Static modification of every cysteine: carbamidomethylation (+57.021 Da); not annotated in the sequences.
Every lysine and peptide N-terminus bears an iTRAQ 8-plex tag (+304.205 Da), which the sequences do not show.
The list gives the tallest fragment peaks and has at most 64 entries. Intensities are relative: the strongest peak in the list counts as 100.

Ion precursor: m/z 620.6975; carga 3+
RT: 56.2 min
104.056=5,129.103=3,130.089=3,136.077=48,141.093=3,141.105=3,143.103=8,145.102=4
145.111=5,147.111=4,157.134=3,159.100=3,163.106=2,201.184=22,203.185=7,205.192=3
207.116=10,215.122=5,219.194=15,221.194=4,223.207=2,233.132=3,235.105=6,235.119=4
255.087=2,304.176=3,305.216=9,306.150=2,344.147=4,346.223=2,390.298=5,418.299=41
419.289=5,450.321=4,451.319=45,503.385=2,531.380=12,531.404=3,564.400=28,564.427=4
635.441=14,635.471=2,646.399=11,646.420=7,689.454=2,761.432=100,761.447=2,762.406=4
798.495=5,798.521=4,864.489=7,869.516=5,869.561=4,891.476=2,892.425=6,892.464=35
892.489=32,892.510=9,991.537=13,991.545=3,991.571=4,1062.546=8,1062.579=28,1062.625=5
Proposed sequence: LIDDMVAYALK, confident, 99%
Molecular formula: C71[13C]14H142N18[15N]2O23S | Theoretical neutral mass: 1859.0688 Da | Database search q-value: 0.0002 | Order not shown by the fragments: none
Assigned peaks: M immonium at 104.06; Y immonium at 136.08; internal AY at 235.11; internal IDD at 344.15; a1+ at 390.30; b1+ at 418.30; y1+ at 451.32; a2+ at 503.39; b2+ at 531.38; y2+ at 564.40; y3+ at 635.44; b3+ at 646.40; b4+ at 761.43; y4+ at 798.50; b5+ at 892.46; b6+ at 991.55; b7+ at 1062.58

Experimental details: The sample material stems from Arachis hypogaea. Experimental condition: run type: fraction series; material: shell; extract: high-pH reversed-phase peptide fraction; itraq channels: mixed treatment conditions. Enzymatic digestion was performed using trypsin. Recorded on TripleTOF 5600.